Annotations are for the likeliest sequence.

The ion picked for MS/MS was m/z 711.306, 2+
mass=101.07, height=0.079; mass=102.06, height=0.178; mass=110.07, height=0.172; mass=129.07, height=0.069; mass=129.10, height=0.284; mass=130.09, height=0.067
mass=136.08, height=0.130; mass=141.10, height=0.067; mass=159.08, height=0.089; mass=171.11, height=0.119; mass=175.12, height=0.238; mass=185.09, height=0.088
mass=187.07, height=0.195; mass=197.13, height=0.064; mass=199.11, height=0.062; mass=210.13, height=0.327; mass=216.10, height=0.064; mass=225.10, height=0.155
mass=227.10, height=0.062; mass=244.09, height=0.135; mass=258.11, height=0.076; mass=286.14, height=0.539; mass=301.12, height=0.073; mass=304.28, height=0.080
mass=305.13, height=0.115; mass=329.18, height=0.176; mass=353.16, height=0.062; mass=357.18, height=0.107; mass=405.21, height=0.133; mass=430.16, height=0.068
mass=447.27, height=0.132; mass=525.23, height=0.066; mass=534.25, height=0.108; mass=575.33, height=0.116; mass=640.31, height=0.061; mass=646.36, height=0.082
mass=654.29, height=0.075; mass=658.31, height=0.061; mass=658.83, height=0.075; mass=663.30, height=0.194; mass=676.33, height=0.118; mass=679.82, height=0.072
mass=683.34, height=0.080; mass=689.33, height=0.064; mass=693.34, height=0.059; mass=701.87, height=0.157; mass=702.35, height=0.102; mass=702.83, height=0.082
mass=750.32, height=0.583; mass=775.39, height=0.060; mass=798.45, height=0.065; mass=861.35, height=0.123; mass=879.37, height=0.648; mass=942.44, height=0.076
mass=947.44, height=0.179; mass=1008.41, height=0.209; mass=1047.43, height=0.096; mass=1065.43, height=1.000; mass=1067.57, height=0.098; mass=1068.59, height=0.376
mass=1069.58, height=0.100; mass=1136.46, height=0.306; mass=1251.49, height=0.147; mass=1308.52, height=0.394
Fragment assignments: int(AG-28) = 101.07, E immonium = 102.06, int(AG) = 129.07, int(DA-28) = 159.08, b2 = 171.11, y1 = 175.12, int(DA) = 187.07, int(GDA) = 244.09, int(AGE) = 258.11, b3 = 286.14, int(GDAG) = 301.12, a4 = 329.18, b4 = 357.18, y3 = 405.21, b6-18 = 525.23, y4 = 534.25, y5 = 663.30, y6 = 750.32, y7-18 = 861.35, y7 = 879.37, y8 = 1008.41, y9 = 1065.43, y10 = 1136.46, y11 = 1251.49, y12 = 1308.52
Leading candidate: IGDAGEESEETER
Match probability: 99%
Not ruled out: n/a
Modified residues: none
Formula: C55H88N16O28
Source protein: AARP2CN (NUC121) domain-containing protein (TGGT1_313830, S7W2H0)
Position in protein: 648-660
Order not fixed by the main ion series: T11-E12

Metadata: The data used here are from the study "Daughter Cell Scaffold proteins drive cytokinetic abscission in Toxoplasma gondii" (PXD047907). The specimen is from Toxoplasma gondii GT1. Sample conditions: material: tachyzoites. Peptides were generated by digestion with trypsin. The instrument in this experiment was Q Exactive.